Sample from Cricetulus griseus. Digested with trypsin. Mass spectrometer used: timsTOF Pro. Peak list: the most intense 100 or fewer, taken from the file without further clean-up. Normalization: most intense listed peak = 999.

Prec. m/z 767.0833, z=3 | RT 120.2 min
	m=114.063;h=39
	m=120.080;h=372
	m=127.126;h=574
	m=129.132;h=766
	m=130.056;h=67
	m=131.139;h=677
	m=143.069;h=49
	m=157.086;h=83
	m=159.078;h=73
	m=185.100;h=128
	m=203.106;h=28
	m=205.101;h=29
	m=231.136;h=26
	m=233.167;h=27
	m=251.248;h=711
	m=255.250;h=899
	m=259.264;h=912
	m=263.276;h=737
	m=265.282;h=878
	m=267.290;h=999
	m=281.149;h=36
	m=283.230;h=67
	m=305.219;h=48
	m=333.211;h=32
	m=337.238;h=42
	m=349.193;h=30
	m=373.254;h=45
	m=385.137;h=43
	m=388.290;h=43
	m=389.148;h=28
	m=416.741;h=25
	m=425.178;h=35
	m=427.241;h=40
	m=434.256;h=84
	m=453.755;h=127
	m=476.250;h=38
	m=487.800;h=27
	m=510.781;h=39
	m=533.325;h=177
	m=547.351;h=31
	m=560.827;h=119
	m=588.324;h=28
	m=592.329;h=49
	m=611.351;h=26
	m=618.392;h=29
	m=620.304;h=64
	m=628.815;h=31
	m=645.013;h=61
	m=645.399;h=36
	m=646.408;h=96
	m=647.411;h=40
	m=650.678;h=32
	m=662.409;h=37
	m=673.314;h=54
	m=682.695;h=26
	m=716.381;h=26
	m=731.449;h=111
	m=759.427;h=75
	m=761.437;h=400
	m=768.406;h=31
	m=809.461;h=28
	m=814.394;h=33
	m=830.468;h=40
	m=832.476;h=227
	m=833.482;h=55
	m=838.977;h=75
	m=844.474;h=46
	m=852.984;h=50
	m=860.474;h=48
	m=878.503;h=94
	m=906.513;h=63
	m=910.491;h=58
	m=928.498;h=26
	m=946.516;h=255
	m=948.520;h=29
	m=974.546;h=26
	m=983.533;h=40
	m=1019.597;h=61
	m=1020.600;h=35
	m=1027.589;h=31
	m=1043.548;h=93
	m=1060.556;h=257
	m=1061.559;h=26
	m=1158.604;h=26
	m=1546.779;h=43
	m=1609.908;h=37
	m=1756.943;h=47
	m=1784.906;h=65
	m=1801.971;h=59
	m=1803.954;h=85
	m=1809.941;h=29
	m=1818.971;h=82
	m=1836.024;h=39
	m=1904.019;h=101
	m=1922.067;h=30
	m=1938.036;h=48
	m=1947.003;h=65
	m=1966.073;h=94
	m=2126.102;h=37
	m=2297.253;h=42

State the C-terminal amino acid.
Threonine (T)

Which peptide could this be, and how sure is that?
[TMTpro]-EVLDANNPDK[TMTpro]NFLTT
Est. probability: 0.99

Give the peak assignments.
434.256 = b1 | 533.325 = b2 | 646.408 = b3 | 761.437 = b4 | 832.476 = b5 | 946.516 = b6 | 1060.556 = b7 | 852.984 = b10++ | 1818.971 = b11 | 1966.073 = b12 | 983.533 = b12++ | 203.106 = y2-H2O | 611.351 = y8-H2O++ | 928.498 = b6-H2O | 1043.548 = b7-NH3 | 844.474 = b10-NH3++ | 1801.971 = b11-NH3 | 476.250 = NFLT internal | 759.427 = NPDK[TMTpro] internal | 120.080 = immonium F | 127.126 = reporter | 129.132 = reporter | 131.139 = reporter | 647.411 = b3 13C | 833.482 = b5 13C | 1061.559 = b7 13C

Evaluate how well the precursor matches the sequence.
The error is -3.1 ppm, given a calculated m/z of 767.0857.